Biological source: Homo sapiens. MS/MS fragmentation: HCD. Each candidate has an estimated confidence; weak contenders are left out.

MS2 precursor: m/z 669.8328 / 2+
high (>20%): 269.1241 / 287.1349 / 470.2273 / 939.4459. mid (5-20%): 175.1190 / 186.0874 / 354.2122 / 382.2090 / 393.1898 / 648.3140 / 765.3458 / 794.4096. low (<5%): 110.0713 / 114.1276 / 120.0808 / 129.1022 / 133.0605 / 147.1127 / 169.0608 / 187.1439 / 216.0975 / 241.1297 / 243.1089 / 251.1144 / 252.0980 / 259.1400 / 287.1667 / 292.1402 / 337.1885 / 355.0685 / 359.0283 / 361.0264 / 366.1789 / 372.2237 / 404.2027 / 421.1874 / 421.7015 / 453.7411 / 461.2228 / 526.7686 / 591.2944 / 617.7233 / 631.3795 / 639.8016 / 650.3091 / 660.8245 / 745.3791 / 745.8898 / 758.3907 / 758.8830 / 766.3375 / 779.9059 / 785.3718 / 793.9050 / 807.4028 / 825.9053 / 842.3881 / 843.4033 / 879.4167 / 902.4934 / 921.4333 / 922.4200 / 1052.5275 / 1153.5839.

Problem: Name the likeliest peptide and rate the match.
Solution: ANTIPGHGGIMDR
Chance of being right: 99%
Alternatives: none

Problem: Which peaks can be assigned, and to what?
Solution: immonium H 110.0713, b(2)-NH3 169.0608, y(1) 175.1190, b(2) 186.0874, int. NT 216.0975, a(3) 259.1400, b(3)-H2O 269.1241, b(3) 287.1349, int. PGH 292.1402, b(8)-NH3²⁺ 366.1789, b(4)-H2O 382.2090, y(7)²⁺ 393.1898, y(3) 421.1874, y(8)²⁺ 421.7015, y(9)-H2O²⁺ 461.2228, y(9)²⁺ 470.2273, y(10)²⁺ 526.7686, y(5) 591.2944, y(6) 648.3140, p-H2O²⁺ 660.8245, y(7) 785.3718, y(8) 842.3881, y(9)-H2O 921.4333, y(9)-NH3 922.4200, y(9) 939.4459, y(10) 1052.5275, y(11) 1153.5839

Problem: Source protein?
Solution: Phosphatidate cytidylyltransferase 1 (CDS1, Q92903), residues 387 to 399; the same sequence is also encoded elsewhere (other genes: 1).

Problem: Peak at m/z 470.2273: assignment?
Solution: That peak, m/z 470.2273, is y(9)²⁺: the last 9 residues (PGHGGIMDR), charge 2+.

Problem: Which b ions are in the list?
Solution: b2 and b3.